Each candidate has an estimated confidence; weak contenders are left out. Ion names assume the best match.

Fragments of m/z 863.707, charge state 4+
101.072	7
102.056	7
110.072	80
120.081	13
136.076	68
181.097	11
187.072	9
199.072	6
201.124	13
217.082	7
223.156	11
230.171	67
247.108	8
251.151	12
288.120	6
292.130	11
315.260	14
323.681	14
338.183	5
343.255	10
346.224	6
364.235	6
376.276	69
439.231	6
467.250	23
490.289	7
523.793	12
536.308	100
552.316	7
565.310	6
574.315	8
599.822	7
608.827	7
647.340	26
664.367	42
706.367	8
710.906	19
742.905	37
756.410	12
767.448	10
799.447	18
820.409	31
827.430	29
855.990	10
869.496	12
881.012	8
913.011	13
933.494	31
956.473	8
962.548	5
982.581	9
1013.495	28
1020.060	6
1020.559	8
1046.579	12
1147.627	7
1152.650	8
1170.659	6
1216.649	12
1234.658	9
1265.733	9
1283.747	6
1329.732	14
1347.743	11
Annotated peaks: {"imm. Q": 101.072, "imm. E": 102.056, "imm. H": 110.072, "imm. Y": 136.076, "AD internal": 187.072, "SE-H2O internal": 199.072, "SI internal": 201.124, "SE internal": 217.082, "IH-CO internal": 223.156, "tag ion": 230.171, "IH internal": 251.151, "DTA internal": 288.120, "YQ internal": 292.130, "a1": 315.260, "SIH internal": 338.183, "b1": 343.255, "IHI internal": 364.235, "y1": 376.276, "TSIH internal": 439.231, "b2": 490.289, "y2": 536.308, "y3-NH3": 647.340, "y3": 664.367, "b4": 706.367, "b11++": 742.905, "b5-CH4SO": 756.410, "b12++": 799.447, "b5": 820.409, "y4": 827.430, "b13++": 855.990, "b6-CH4SO": 869.496, "b14++": 913.011, "b6": 933.494, "y5": 956.473, "b15++": 962.548, "b7-CH4SO": 982.581, "y6": 1013.495, "b16++": 1020.060, "b16++ iso1": 1020.559, "b7": 1046.579, "b8": 1147.627, "b9-CH4SO": 1170.659, "b9-H2O": 1216.649, "b9": 1234.658, "b10-CH4SO": 1283.747, "b10-H2O": 1329.732, "b10": 1347.743}
Suggested sequence: [TMT6plex]-IM[Oxidation]SENLLTSIHILNVDTADIGEYQC[Carbamidomethyl]K[TMT6plex]
Confidence in the match: 99%
Mods: a TMT 6/10/11-plex tag on the N-terminus, oxidation on M2, carbamidomethylation on C25 and a TMT 6/10/11-plex tag on K26 | Cleavages seen: 21 of 25 | Taxon: Mus musculus

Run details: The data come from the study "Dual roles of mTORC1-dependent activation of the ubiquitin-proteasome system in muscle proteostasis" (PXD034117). Taxon: Mus musculus. Sample details: material: skeletal muscle. The sample was digested using trypsin. Tandem mass spectra were obtained on Q Exactive HF.